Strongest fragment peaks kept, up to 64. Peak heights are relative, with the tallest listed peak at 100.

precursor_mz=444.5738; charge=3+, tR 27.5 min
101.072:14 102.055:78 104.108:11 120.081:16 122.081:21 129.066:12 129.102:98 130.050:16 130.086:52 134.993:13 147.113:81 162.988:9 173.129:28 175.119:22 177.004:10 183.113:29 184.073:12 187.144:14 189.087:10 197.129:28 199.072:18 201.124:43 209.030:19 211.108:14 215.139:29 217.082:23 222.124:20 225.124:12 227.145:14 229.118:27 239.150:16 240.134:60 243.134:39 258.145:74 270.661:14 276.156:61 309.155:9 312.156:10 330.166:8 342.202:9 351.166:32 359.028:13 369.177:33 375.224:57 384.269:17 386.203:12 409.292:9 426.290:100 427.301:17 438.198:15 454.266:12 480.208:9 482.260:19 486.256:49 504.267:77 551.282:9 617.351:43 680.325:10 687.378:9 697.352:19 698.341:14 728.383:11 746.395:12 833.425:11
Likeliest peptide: QKELSEIEVEK
Chance of being right: 0.99
Mods: none
Calculated mass: 1330.6980 Da
Mass error: +1.2 ppm
Cleavages seen: 8 of 10
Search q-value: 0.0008
Organism: Macrostomum lignano
Measured neutral mass: 1330.700 Da
Stretches of unproven order: Q1-E3
Explained peaks: 147.113 y1+ | 276.156 y2+ | 375.224 y3+ | 504.267 y4+ | 617.351 y5+ | 746.395 y6+ | 833.425 y7+ | 386.203 b3+ | 129.102 y1-H2O+ | 130.086 y1-NH3+ | 258.145 y2-H2O+ | 486.256 y4-H2O+ | 728.383 y6-H2O+ | 239.150 b2-H2O+ | 240.134 b2-NH3+ | 120.081 b2-H2O++ | 369.177 b3-NH3+ | 482.260 b4-NH3+ | 697.352 b6-H2O+ | 698.341 b6-NH3+ | 101.072 a1+ | 173.129 int(LS-CO) | 183.113 int(LS-H2O) | 189.087 int(SE-CO) | 199.072 int(SE-H2O) | 201.124 int(LS) | 211.108 int(EV-H2O) | 215.139 int(EL-CO) | 217.082 int(SE) | 225.124 int(EL-H2O) | 229.118 int(EV) | 243.134 int(EL) | 312.156 int(ELS-H2O) | 330.166 int(ELS) | 342.202 int(IEV) | 102.055 immonium E

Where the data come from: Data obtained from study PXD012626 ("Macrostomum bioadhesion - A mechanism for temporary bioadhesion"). Sample origin: Macrostomum lignano. The study identifies the proteins behind temporary adhesion in the flatworm Macrostomum lignano. Adhesive footprints from intact and tail-amputated worms, deglycosylated tail tissue, and lectin PNA pull-downs with blocked-lectin controls were analysed by LC-MS/MS after digestion with different proteases. Recorded for this sample: strain: DV1. The digest was prepared with trypsin. The fragmentation method was HCD, and the measurements were made on Q Exactive.